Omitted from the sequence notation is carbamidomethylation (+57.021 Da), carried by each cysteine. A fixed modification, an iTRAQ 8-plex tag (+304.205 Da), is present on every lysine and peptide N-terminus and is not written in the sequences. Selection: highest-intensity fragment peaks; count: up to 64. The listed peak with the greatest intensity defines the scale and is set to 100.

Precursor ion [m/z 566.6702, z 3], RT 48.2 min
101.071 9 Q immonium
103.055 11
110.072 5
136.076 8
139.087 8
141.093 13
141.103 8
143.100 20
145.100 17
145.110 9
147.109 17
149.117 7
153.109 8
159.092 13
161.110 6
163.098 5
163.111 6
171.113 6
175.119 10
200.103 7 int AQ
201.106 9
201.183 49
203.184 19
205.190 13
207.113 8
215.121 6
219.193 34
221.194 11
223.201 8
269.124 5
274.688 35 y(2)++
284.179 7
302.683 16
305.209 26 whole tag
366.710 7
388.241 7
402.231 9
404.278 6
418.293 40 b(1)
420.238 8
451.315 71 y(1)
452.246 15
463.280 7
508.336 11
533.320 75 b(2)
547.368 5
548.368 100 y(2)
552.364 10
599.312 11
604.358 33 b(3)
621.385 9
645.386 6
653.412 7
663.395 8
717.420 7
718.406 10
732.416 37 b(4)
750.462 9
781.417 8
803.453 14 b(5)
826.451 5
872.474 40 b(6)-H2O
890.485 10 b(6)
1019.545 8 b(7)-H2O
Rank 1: LDAQASFLPK (prob. 99%)
Formula: C64[13C]14H128N18[15N]2O21
Theoretical neutral mass: 1696.9973 Da
Precursor error: -5.0 ppm
Share of listed intensity explained: 49%
Protein's organism: Homo sapiens
Measured neutral mass: 1696.989 Da
Residues the ladder does not order: F7-L8

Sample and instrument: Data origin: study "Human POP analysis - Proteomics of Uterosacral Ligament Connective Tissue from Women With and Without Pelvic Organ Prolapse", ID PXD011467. In terms of species, the sample is from Homo sapiens. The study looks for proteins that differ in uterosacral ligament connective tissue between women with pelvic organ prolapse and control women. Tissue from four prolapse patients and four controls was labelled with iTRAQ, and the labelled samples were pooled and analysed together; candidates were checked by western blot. Proteins were digested with trypsin. These spectra were measured on Q Exactive.